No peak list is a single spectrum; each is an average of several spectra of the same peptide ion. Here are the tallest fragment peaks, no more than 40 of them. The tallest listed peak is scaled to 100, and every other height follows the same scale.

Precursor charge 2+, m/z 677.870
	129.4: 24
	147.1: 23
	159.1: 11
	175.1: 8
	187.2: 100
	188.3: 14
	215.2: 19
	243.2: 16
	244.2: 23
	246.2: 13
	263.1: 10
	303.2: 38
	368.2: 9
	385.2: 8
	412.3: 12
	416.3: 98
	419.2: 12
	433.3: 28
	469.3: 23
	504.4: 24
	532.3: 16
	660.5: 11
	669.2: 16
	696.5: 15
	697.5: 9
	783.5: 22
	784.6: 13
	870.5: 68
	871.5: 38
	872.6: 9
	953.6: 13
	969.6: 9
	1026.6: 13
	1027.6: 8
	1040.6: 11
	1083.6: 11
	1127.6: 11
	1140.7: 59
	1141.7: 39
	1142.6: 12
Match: TLGGGVSSGGLGPAPK
Est. probability: 99%
Chemical formula: C58H99N17O20
Monoisotopic mass: 1353.7252 Da
Matched intensity: 59%
Cleavages seen: 11 of 15
Residues the ladder does not order: T1-L2, G9-L11, A14-P15
Fragment assignments:
	129.4: 24 = ?
	147.1: 23 = y1
	159.1: 11 = ?
	175.1: 8 = ?
	187.2: 100 = a2
	188.3: 14 = ?
	215.2: 19 = b2
	243.2: 16 = ?
	244.2: 23 = y2 or a3
	246.2: 13 = ?
	263.1: 10 = ?
	303.2: 38 = ?
	368.2: 9 = b5-H2O
	385.2: 8 = ?
	412.3: 12 = y4
	416.3: 98 = ?
	419.2: 12 = ?
	433.3: 28 = ?
	469.3: 23 = y5
	504.4: 24 = ?
	532.3: 16 = ?
	660.5: 11 = ?
	669.2: 16 = parent-H2O^2
	696.5: 15 = y8
	697.5: 9 = y8 isotope
	783.5: 22 = y9
	784.6: 13 = y9 isotope
	870.5: 68 = y10
	871.5: 38 = y10 isotope
	872.6: 9 = ?
	953.6: 13 = ?
	969.6: 9 = y11
	1026.6: 13 = y12
	1027.6: 8 = y12 isotope
	1040.6: 11 = b13
	1083.6: 11 = y13
	1127.6: 11 = ?
	1140.7: 59 = y14
	1141.7: 39 = y14 isotope
	1142.6: 12 = ?

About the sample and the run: Derived from Zea mays. The data were collected using HCD fragmentation. The fragment scans are low resolution (about ±0.5 m/z).